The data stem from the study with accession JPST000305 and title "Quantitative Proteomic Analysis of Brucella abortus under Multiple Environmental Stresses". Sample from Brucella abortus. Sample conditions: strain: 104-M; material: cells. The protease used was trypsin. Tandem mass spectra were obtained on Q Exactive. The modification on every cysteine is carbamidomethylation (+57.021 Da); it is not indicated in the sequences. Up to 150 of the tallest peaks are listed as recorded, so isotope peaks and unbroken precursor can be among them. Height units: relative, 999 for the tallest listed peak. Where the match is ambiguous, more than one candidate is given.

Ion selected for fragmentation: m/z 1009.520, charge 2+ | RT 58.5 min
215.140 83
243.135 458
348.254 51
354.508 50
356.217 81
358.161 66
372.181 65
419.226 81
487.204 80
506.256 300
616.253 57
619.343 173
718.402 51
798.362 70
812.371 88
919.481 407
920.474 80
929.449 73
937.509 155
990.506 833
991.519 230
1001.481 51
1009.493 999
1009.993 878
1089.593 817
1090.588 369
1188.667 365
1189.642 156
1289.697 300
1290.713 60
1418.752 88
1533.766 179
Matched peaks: 419.226 (y5+) | 506.256 (y6+) | 619.343 (y7+) | 718.402 (y8+) | 919.481 (y10+) | 990.506 (y11+) | 1089.593 (y12+) | 1188.667 (y13+) | 1289.697 (y14+) | 1418.752 (y15+) | 1533.766 (y16+) | 243.135 (b2+) | 356.217 (b3+) | 929.449 (b8+) | 812.371 (b7-H2O+) | 215.140 (a2+) | 358.161 (int. LED) | 487.204 (int. ELED) | 1090.588 (y12+ 13C)
Proposed peptide: LELEDETVVASNVISGSGAK
How sure: 99%
Other candidates: none
Intensity explained: 63%; From protein: C-type lysozyme inhibitor domain-containing protein (BruAb1_0462, Q57ES7); Protein positions: 67-86; Taxon: Brucella abortus; Observed mass: 2017.025 Da